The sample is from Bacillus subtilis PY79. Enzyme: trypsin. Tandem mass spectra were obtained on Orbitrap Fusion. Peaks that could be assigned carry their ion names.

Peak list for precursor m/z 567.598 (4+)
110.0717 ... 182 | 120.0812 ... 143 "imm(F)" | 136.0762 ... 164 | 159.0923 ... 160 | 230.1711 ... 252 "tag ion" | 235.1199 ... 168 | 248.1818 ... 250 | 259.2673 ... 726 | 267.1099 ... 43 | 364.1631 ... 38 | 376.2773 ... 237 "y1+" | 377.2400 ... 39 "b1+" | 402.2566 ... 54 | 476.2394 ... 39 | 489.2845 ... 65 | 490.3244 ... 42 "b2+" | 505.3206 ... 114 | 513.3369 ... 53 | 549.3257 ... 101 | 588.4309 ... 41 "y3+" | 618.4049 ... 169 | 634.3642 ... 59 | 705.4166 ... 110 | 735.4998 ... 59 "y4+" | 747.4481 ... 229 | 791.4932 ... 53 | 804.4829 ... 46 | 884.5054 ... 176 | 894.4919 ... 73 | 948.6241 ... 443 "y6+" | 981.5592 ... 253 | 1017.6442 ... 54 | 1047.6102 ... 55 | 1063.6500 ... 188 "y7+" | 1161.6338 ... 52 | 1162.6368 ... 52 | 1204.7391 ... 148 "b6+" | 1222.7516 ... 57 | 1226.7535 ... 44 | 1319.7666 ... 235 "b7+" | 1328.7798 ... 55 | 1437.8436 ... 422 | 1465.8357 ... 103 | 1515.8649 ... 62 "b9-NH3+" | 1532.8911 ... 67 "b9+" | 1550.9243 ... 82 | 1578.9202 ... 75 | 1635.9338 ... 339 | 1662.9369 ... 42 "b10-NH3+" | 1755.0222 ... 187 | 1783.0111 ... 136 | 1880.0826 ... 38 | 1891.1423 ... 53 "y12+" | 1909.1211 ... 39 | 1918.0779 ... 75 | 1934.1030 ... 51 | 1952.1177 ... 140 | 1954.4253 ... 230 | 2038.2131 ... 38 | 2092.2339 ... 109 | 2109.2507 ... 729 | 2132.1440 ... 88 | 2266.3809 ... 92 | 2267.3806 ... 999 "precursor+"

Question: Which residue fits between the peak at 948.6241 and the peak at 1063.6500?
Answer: Gap of 115.0259 observed, consistent with residue mass 115.0269 for asparagine (N) with deamidation.

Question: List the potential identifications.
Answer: (tmt)-FLIEK(tmt)DN(deam)GRFVIK(tmt) (confidence 99%)